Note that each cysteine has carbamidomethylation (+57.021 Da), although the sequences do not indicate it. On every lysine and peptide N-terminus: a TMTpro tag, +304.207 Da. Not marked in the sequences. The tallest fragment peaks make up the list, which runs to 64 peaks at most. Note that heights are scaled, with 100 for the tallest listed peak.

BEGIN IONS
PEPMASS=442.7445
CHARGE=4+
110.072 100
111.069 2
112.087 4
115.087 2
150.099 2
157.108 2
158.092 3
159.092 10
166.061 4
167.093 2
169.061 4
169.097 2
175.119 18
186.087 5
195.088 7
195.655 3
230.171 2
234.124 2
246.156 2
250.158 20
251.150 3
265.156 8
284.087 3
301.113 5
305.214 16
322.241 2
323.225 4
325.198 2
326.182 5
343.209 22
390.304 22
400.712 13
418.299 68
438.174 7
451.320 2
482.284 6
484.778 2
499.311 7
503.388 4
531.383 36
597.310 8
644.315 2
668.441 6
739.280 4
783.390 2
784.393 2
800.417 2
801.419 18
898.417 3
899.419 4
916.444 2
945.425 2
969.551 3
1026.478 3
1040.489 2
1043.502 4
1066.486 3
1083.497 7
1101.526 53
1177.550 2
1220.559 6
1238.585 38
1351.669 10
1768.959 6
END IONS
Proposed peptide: IIHGQDWDRPAR (0.99)
Error: -0.7 ppm
Backbone bonds with an ion: 9 of 11
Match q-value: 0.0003
Protein match: Guanine nucleotide-binding protein subunit alpha-13 (GNA13, A0A9F2NV81)
Protein's organism: Python bivittatus
Observed mass: 1766.949 Da
Peak annotations:
- 175.119: y(1)
- 246.156: y(2)
- 343.209: y(3)
- 499.311: y(4)
- 250.158: y(4)++
- 800.417: y(6)
- 400.712: y(6)++
- 1043.502: y(8)
- 418.299: b(1)
- 531.383: b(2)
- 668.441: b(3)
- 484.778: b(6)++
- 157.108: y(1)-H2O
- 158.092: y(1)-NH3
- 325.198: y(3)-H2O
- 326.182: y(3)-NH3
- 482.284: y(4)-NH3
- 597.310: y(5)-NH3
- 783.390: y(6)-NH3
- 898.417: y(7)-NH3
- 1026.478: y(8)-NH3
- 1083.497: y(9)-NH3
- 1220.559: y(10)-NH3
- 390.304: a(1)
- 503.388: a(2)
- 167.093: HG-CO internal
- 169.097: PA internal
- 186.087: GQ internal
- 195.088: HG internal
- 251.150: IH internal
- 301.113: GQD internal
- 438.174: HGQD internal
- 110.072: imm. H
- 112.087: imm. R-NH3
- 159.092: imm. W
- 305.214: whole tag

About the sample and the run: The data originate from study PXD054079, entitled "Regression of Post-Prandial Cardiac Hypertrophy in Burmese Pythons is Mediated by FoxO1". The sample comes from Python bivittatus. Conditions of this sample: material: heart ventricle tissue; mixed: pooled feeding timepoints (TMT multiplex). Peptides were generated by digestion with trypsin. Recorded on Q Exactive HF-X. Processing: isotope clusters collapsed and converted to charge 1; other peaks left as measured.